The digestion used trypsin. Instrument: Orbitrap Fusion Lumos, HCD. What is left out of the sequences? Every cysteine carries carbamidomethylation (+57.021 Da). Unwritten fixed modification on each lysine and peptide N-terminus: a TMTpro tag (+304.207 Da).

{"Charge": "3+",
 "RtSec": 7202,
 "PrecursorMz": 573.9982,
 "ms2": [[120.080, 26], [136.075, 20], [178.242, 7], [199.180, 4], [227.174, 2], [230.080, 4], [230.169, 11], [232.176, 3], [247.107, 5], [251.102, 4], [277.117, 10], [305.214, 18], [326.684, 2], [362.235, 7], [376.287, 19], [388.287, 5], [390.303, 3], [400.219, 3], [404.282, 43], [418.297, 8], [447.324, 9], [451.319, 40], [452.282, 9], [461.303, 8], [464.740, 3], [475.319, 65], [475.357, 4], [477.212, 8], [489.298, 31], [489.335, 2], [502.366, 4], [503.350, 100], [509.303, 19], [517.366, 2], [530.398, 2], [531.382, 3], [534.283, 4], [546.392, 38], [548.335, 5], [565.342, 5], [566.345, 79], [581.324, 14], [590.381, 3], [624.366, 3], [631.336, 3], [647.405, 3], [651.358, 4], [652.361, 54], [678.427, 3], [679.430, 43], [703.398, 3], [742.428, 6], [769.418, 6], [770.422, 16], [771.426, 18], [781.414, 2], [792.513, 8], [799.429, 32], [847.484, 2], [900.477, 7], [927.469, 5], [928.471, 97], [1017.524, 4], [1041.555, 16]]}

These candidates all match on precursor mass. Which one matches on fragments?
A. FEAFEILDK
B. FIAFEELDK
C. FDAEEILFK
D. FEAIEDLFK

Which one? A, FEAFEILDK. Count of matched b and y ions: 10 for A, 5 for B, 2 for C and 4 for D.

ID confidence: confident, 99%
Explained peaks: 451.319 y(1); 566.345 y(2); 679.430 y(3); 792.513 y(4); 452.282 b(1); 581.324 b(2); 652.361 b(3); 799.429 b(4); 928.471 b(5); 1041.555 b(6); 548.335 y(2)-H2O; 781.414 b(4)-H2O; 624.366 a(3); 900.477 a(5); 199.180 internal IL-CO; 227.174 internal IL; 277.117 internal FE; 120.080 F immonium; 305.214 cleaved tag